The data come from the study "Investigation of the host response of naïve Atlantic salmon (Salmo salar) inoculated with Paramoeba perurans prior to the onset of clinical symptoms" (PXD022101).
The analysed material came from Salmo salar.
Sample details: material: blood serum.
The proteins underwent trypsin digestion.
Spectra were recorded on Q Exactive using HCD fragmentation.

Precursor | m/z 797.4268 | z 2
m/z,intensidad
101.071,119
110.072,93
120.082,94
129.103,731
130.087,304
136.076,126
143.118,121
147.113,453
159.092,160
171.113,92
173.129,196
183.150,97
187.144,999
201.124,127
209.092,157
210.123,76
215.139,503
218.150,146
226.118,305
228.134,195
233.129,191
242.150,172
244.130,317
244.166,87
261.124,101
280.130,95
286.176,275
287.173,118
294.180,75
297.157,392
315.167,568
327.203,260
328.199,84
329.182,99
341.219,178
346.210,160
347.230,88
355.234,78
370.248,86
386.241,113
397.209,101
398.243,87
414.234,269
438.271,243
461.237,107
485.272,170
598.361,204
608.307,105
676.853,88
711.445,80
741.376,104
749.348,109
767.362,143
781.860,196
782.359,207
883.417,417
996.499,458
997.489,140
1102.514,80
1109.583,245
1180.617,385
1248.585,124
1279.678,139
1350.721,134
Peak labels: 147.113 y1; 218.150 y2; 346.210 y3; 461.237 y4; 608.307 y5; 883.417 y8; 996.499 y9; 1109.583 y10; 1180.617 y11; 1279.678 y12; 1350.721 y13; 244.130 b2; 315.167 b3; 414.234 b4; 485.272 b5; 598.361 b6; 711.445 b7; 129.103 y1-18; 130.087 y1-17; 201.124 y2-17; 328.199 y3-18; 329.182 y3-17; 226.118 b2-18; 297.157 b3-18; 397.209 b4-17; 287.173 a3; 386.241 a4; 143.118 int. AV-28; 171.113 int. AV; 242.150 int. AVA; 355.234 int. AVAI; 370.248 int. KAVA; 101.071 Imm-Q; 120.082 Imm-F
Ranking:
1. DKAVAILSTSFDQAK [almost certain]
PTMs: none; Chemical formula: C70H116N18O24; Monoisotopic mass: 1592.8410 Da; Mass error: -1.2 ppm; Bond coverage: 11 of 14; Protein match: Apolipoprotein B-100 (LOC106571178, A0A1S3M854); Location: 2710-2724; Taxon: Salmo salar; Measured neutral mass: 1592.839 Da